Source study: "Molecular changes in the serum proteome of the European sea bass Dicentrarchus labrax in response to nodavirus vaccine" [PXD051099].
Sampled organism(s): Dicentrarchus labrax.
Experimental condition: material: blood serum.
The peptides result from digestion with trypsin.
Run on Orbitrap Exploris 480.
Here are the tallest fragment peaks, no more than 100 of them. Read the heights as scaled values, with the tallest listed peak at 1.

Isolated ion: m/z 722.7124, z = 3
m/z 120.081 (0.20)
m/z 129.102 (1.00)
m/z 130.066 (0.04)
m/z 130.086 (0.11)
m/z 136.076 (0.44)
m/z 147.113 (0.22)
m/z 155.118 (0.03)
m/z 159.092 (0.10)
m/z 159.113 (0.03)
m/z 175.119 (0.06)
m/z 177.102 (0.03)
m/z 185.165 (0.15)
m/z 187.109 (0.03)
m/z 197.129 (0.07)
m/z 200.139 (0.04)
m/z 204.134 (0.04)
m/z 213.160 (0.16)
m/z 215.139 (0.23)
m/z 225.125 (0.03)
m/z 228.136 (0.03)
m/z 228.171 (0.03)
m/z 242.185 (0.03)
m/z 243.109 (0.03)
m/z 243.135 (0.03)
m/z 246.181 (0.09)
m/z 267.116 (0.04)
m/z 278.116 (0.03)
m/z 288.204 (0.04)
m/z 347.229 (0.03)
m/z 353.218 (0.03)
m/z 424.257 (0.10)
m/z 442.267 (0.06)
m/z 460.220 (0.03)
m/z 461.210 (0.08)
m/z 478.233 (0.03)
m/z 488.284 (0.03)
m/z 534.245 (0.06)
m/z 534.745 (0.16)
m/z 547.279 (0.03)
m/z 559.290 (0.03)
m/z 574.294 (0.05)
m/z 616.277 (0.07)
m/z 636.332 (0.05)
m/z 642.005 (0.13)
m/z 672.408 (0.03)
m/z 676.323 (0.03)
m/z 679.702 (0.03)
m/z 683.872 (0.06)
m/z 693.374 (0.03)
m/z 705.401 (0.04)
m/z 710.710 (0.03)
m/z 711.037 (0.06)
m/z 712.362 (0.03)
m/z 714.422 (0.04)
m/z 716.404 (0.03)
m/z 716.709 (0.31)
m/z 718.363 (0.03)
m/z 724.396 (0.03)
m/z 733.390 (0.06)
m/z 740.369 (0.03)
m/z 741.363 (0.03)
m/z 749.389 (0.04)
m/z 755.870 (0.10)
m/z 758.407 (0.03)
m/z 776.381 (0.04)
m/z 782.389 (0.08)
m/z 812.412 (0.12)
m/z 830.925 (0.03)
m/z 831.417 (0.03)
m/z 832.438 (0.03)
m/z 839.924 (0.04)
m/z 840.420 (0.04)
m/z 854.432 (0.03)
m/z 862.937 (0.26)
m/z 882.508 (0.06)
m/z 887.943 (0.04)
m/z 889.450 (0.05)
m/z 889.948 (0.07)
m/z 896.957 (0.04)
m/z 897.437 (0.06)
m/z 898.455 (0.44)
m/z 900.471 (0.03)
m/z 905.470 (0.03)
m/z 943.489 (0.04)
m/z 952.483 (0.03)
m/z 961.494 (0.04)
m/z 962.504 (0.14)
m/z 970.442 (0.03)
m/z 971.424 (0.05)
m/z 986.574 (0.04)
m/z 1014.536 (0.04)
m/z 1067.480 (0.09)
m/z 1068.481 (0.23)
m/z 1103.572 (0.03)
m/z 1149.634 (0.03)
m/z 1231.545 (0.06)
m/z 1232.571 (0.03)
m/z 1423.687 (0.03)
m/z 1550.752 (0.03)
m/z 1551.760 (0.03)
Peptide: ELKATLSQRLEDMYNQVK, 0.99
Monoisotopic mass: 2165.1151 Da; Precursor mass error: +0.1 ppm; Cleavages seen: 11 of 17; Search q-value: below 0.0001; From protein: Apolipoprotein A-I (LOC127362115, A0A8P4GDQ8); Position in protein: 61-78; Observed mass: 2165.115 Da
Labelled peaks: 129.102 y(1)-18, 130.086 y(1)-17, 136.076 imm Y, 147.113 y(1), 200.139 int KA, 215.139 a(2), 225.125 b(2)-18, 228.136 int QV, 228.171 y(2)-18, 242.185 int LK, 243.109 int NQ, 243.135 b(2), 246.181 y(2), 278.116 int YN, 353.218 b(3)-18, 424.257 b(4)-18, 442.267 b(4), 488.284 y(4), 642.005 y(16)(3+), 679.702 y(17)(3+), 683.872 b(12)-18(2+), 716.709 parent-18(3+), 749.389 b(13)-18(2+), 755.870 y(12)(2+), 782.389 y(6), 812.412 y(13)(2+), 830.925 b(14)-18(2+), 831.417 b(14)-17(2+), 839.924 b(14)(2+), 840.420 b(14)(2+)+i, 854.432 y(14)-17(2+), 862.937 y(14)(2+), 887.943 b(15)-18(2+), 889.450 y(15)-18(2+), 889.948 y(15)-17(2+), 896.957 b(15)(2+), 898.455 y(15)(2+), 962.504 y(16)(2+)